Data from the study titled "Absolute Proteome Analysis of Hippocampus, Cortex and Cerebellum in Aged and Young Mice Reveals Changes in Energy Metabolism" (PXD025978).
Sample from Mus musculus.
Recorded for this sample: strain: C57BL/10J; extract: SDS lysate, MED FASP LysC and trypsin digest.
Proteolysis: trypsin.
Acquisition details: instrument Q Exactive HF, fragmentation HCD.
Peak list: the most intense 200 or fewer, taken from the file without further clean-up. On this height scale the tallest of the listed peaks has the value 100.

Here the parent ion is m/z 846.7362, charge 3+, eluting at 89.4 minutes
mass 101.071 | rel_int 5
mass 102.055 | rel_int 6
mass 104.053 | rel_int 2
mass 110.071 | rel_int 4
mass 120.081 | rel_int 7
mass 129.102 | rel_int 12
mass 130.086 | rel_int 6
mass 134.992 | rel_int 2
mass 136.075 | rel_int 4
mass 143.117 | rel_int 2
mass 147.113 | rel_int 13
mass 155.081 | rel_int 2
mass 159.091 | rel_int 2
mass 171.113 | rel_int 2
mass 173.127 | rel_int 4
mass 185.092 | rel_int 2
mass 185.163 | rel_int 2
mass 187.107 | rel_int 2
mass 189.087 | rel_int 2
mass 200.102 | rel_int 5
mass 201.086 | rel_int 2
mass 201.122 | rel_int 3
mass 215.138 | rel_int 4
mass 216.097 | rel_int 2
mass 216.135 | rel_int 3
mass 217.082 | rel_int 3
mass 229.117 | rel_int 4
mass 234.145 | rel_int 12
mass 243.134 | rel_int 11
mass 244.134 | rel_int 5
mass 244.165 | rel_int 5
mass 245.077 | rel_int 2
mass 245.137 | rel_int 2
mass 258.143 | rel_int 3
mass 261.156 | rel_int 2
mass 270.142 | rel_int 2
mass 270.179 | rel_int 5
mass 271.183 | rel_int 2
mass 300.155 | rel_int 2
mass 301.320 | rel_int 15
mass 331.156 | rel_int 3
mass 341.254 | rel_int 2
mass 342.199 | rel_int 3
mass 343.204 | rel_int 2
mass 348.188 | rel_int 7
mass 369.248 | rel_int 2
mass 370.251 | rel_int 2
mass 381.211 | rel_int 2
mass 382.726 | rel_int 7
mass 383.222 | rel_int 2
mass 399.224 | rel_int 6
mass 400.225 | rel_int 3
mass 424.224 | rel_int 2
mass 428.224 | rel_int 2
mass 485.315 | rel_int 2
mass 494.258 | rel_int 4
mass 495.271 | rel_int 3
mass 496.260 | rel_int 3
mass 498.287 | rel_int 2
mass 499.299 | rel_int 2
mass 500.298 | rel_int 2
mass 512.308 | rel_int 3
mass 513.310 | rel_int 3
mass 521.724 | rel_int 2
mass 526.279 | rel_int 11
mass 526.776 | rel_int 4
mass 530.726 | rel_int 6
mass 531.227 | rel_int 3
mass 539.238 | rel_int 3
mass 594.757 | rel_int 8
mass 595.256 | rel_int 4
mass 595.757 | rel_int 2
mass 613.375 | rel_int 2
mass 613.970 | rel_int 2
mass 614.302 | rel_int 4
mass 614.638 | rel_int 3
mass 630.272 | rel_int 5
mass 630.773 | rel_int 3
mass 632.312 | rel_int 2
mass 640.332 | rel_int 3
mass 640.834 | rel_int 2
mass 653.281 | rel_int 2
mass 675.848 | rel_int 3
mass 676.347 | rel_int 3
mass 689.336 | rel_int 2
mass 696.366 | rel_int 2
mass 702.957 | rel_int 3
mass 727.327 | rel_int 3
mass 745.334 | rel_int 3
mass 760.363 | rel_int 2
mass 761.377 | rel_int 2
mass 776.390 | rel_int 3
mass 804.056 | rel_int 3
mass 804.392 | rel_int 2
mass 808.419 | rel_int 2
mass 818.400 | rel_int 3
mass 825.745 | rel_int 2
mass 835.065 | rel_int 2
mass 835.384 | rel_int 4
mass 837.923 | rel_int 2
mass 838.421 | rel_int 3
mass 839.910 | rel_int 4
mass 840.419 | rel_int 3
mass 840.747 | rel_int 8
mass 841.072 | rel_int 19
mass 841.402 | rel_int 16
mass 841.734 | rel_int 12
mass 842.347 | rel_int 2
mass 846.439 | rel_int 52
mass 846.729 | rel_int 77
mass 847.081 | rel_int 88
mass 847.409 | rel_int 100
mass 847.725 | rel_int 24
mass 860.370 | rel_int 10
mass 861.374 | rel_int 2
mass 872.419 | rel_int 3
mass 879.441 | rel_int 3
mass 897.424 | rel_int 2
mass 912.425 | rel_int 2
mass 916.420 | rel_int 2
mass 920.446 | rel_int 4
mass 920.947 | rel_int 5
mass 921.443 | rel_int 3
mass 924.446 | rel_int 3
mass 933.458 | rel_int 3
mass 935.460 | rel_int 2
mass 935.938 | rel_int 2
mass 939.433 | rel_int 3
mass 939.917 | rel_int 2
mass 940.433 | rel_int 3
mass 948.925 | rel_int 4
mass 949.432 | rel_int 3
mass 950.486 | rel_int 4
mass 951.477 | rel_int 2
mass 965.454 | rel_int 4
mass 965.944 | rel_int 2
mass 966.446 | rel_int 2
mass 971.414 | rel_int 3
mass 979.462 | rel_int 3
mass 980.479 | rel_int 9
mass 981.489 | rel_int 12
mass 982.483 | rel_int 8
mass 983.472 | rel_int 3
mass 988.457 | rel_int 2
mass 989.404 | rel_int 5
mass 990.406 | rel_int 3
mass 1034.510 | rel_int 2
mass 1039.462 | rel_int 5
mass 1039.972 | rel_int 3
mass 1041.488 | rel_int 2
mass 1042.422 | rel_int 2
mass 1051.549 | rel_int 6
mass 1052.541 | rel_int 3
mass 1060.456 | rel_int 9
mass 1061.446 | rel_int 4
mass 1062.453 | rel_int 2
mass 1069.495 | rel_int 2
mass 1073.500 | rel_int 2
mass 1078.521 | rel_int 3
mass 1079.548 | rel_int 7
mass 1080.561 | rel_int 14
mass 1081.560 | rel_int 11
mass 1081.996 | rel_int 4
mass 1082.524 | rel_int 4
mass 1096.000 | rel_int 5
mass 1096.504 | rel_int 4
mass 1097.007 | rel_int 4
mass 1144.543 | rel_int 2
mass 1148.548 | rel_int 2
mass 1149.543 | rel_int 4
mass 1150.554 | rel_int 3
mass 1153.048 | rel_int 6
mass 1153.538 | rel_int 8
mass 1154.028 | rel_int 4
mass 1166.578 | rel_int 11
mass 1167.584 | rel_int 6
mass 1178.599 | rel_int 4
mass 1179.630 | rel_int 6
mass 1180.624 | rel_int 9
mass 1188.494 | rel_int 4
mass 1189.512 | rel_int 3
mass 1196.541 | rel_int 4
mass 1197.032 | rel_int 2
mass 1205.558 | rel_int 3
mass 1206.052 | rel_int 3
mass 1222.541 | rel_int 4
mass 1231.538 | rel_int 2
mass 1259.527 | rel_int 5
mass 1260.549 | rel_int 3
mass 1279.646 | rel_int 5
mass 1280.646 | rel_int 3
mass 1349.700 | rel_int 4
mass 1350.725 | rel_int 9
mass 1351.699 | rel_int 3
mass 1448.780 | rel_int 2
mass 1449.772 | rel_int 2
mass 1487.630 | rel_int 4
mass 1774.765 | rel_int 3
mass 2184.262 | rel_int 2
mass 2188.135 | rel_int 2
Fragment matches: 147.113 y1, 234.145 y2, 348.188 y3, 382.726 y6^2, 950.486 y8, 1051.549 y9, 526.279 y9^2, 1166.578 y10, 1279.646 y11, 640.332 y11^2, 1350.725 y12, 675.848 y12^2, 839.910 y15^2, 897.424 y16^2, 201.086 b2, 428.224 b4, 614.302 b5, 745.334 b6, 860.370 b7, 989.404 b8, 1060.456 b9, 530.726 b9^2, 1188.494 b10, 594.757 b10^2, 1259.527 b11, 630.272 b11^2, 1487.630 b13, 1774.765 b16, 965.944 b17^2, 1039.462 b18^2, 1096.000 b19^2, 1153.048 b20^2, 1196.541 b21^2, 129.102 y1-18, 130.086 y1-17, 216.135 y2-18, 331.156 y3-17, 933.458 y8-17, 1034.510 y9-17, 1148.548 y10-18, 1149.543 y10-17, 727.327 b6-18, 842.347 b7-18, 971.414 b8-18, 1042.422 b9-18, 521.724 b9-18^2, 1144.543 b20-17^2, 102.055 a1, 400.225 a4, 840.747 p-18^3, 841.072 p-17^3, 189.087 int. DT-28, 200.102 int. AQ, 201.122 int. LD-28, 217.082 int. DT, 229.117 int. LD, 245.077 int. DE, 300.155 int. ALD, 101.071 imm Q, 104.053 imm M, 120.081 imm F, 159.091 imm W, 526.776 y9^2 13C, 531.227 b9^2 13C, 595.256 b10^2 13C, 595.757 b10^2 13C2, 630.773 b11^2 13C, 640.834 y11^2 13C, 676.347 y12^2 13C, 840.419 y15^2 13C, 841.402 p-17^3 13C, 841.734 p-17^3 13C2, 861.374 b7 13C, 966.446 b17^2 13C, 990.406 b8 13C, 1039.972 b18^2 13C, 1096.504 b19^2 13C, 1097.007 b19^2 13C2, 1150.554 y10-17 13C, 1167.584 y10 13C, 1280.646 y11 13C
Sequences that fit:
#1 EAARWMDEAQALDTADRFINSK - confident
PTMs: none
Molecular formula: C108H168N32O37S
Calculated monoisotopic mass: 2537.1969 Da
Matched intensity: 35%
Bonds covered: 18 of 21
From protein: N-alpha-acetyltransferase 15, NatA auxiliary subunit (Naa15, Q80UM3)
Species: Mus musculus
Neutral mass: 2537.187 Da
Order not shown by the fragments: E1-A2, A3-R4, A15-D16